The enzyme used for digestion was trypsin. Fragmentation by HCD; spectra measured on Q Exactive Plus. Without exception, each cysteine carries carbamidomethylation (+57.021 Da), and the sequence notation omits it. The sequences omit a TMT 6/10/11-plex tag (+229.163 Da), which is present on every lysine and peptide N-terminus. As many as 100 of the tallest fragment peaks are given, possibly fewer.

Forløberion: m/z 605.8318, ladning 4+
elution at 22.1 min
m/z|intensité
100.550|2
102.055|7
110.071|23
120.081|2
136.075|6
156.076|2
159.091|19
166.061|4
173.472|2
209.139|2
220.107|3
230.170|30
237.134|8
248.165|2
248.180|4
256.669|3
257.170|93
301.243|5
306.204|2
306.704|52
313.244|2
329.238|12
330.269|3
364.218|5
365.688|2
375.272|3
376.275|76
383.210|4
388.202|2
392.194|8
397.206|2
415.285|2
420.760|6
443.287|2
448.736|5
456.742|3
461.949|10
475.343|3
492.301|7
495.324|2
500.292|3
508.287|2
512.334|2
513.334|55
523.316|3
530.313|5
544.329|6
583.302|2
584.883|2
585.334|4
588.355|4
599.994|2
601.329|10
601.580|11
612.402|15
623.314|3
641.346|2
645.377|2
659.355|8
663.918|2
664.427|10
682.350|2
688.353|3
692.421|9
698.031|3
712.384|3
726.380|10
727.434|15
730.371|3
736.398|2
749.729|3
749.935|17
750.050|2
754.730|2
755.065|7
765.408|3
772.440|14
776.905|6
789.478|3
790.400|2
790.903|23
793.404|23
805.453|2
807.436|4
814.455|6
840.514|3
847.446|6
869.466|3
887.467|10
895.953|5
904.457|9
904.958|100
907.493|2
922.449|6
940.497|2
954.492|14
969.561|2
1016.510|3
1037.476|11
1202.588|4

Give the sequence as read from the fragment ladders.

Neutral precursor mass: 2419.298 Da, from m/z 605.8318 at charge 4+.

From the C-terminus, the y series, with water plus one proton (19.018) as its origin:
y1 376.275: +357.257 = K(+229.16)
y2 513.334: +137.059 = H
y3 612.402: +99.068 = V
y4 727.434: +115.032 = D
y5 840.514: +113.080 = L/I
y6 969.561: +129.047 = E
Last y ion to MH+: 1450.74 = an unresolved gap

b series, read from the N-terminus, starting from a proton (1.007):
b1 329.238: +328.231 = V with the terminal +229.16
b2 492.301: +163.063 = Y
b4 793.404: +301.103 = a gap that could be D + W
b5 922.449: +129.045 = E
b6 1037.476: +115.027 = D

Joining the ladders at b 1037.476 and y 969.561: 414.28 = a gap that could be G + K(+229.16)

These steps get as far as VY<gap 301.103>ED<gap 414.28>ELDVHK, leaving the gaps open. Read L as L or I.

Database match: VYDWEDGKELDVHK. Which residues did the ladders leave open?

Gap 301.103 -> DW (301.106)
Gap 414.28 -> GK(+229.16) (414.279)
Its calculated mass is 2419.299 Da, and the precursor gives 2419.298.

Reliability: almost certain, 99%
Explained peaks:
- 102.06: imm. E
- 110.07: imm. H
- 136.08: imm. Y
- 159.09: imm. W
- 209.14: internal VH-CO
- 230.17: whole tag
- 237.13: internal VH
- 257.17: y2^2
- 301.24: a1
- 306.70: y3^2
- 329.24: b1
- 364.22: y4^2
- 376.28: y1
- 415.29: internal GK
- 420.76: y5^2
- 461.95: y8^3
- 492.30: b2
- 495.32: y2-H2O
- 500.29: y9^3
- 513.33: y2
- 530.31: internal DGK
- 544.33: internal GKE
- 601.33: parent-H2O^4
- 601.58: parent-NH3^4
- 612.40: y3
- 659.36: internal EDGK
- 682.35: b13^3
- 692.42: y8^2
- 698.03: y13^3
- 726.38: b8^2
- 727.43: y4
- 749.94: y9^2
- 765.41: a4
- 790.90: b9^2
- 793.40: b4
- 805.45: y10-H2O^2
- 807.44: parent^3
- 814.46: y10^2
- 840.51: y5
- 847.45: b10^2
- 895.95: b11-H2O^2
- 904.96: b11^2
- 907.49: y11^2
- 922.45: b5
- 954.49: b12^2
- 969.56: y6
- 1037.48: b6